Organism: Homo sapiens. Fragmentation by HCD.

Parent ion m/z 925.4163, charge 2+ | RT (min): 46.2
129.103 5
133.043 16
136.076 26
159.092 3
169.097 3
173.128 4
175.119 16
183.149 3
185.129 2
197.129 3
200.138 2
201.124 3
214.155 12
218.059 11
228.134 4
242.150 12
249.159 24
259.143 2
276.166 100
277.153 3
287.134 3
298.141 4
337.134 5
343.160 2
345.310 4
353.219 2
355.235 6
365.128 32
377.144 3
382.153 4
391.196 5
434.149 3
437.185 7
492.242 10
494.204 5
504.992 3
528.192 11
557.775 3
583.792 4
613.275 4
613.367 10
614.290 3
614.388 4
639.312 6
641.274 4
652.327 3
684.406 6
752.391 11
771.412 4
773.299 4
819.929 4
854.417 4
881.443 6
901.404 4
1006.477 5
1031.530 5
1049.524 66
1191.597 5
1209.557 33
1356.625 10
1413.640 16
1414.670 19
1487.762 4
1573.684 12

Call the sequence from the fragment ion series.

From precursor m/z 925.4163 and charge 2+, the neutral mass comes to 1848.818 Da.

Series: y; read from: C-terminus; start: water plus a proton (19.018):
y1 175.119: +156.101 = R
y2 276.166: +101.047 = T
y3 391.196: +115.030 = a mass that would fit D
y4 492.242: +101.046 = T
y5 639.312: +147.070 = F
y6 752.391: +113.079 = L/I
y7 881.443: +129.052 = E
y9 1049.524: +168.081 = a gap that fits A + P (order open)
y10 1209.557: +160.033 = C(+57.02)
y11 1356.625: +147.068 = F
y12 1413.640: +57.015 = G
y13 1573.684: +160.044 = C(+57.02)
From the last y ion to the whole peptide (MH+): 276.14 = a gap that fits L/I + Y (order open)

Here is the b series, read from the N-terminus and starting from a proton (1.007):
b2 277.153: +276.146 = a gap that fits L/I + Y (order open)
b3 437.185: +160.032 = C(+57.02)
b4 494.204: +57.019 = G
b5 641.274: +147.070 = F

Sequence with mass gaps: {276.146}C[+57.0215]GFC[+57.0215]{168.081}ELFT{115.030}TR. Mass does not tell L from I, so L stands for either.

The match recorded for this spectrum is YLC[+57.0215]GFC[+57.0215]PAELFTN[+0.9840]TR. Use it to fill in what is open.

276.146 = YL (calculated 276.147)
168.081 = PA (calculated 168.090)
115.030 = N[+0.9840] (calculated 115.027)
Total: 1848.817 Da calculated, 1848.818 Da from the precursor.

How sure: 0.99
Fragment matches: 133.043 immonium C(cam) | 136.076 immonium Y | 169.097 internal-PA | 175.119 y1 | 218.059 internal-C[+57.0215]G | 249.159 a2 | 259.143 b2-H2O | 276.166 y2 | 277.153 b2 | 298.141 internal-PAE | 365.128 internal-C[+57.0215]GF | 391.196 y3 | 437.185 b3 | 492.242 y4 | 494.204 b4 | 639.312 y5 | 641.274 b5 | 752.391 y6 | 881.443 y7 | 1031.530 y9-H2O | 1049.524 y9 | 1209.557 y10 | 1356.625 y11 | 1413.640 y12 | 1573.684 y13